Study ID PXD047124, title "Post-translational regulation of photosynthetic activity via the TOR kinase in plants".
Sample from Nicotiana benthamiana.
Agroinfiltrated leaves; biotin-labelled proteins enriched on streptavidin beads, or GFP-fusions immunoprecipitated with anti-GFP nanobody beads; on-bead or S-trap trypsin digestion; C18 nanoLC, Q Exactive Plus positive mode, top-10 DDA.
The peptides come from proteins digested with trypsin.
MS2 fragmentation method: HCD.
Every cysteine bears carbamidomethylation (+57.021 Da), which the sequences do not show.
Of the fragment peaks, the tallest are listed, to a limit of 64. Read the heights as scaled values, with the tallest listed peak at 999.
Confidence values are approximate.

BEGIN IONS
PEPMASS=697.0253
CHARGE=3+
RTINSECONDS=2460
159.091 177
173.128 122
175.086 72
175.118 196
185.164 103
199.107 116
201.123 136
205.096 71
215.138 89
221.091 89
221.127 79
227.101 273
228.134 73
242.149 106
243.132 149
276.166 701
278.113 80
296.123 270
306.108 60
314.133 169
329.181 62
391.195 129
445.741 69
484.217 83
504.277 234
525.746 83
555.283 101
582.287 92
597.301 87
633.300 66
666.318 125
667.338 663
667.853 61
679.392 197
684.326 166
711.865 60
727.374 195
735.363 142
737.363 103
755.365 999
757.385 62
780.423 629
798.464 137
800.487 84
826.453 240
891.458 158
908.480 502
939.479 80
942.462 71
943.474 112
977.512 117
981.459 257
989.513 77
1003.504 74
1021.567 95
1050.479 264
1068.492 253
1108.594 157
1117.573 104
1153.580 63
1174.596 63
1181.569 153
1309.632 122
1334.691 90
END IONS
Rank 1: DRPDLSAPESLQLYLDTR
Conf.: firm
Modified residues: none | Chemical formula: C90H145N25O32 | Theoretical neutral mass: 2088.0487 Da | Error: +2.5 ppm | Intensity explained: 74% | Bond coverage: 13 of 17 | Precursor neutral mass: 2088.054 Da | Order not shown by the fragments: D1-D4, P8-E9
Marked peaks:
173.128: int(LS-28)
175.118: y1
199.107: int(PE-28)
201.123: int(LS)
227.101: int(PE)
242.149: int(LQ)
276.166: y2
296.123: int(PES-18)
314.133: int(PES)
329.181: int(SLQ)
391.195: y3
445.741: y7-18(2+)
484.217: b4
504.277: y4
525.746: b10-18(2+)
582.287: b11-18(2+)
597.301: b5
666.318: b6-18
667.338: y5
667.853: y11(2+)
684.326: b6
711.865: b13(2+)
727.374: a7
737.363: b7-18
755.365: b7
780.423: y6
891.458: y7-17
908.480: y7
981.459: b9
1021.567: y8
1050.479: b10-18
1068.492: b10
1108.594: y9
1153.580: a11
1181.569: b11
1309.632: b12
1334.691: y11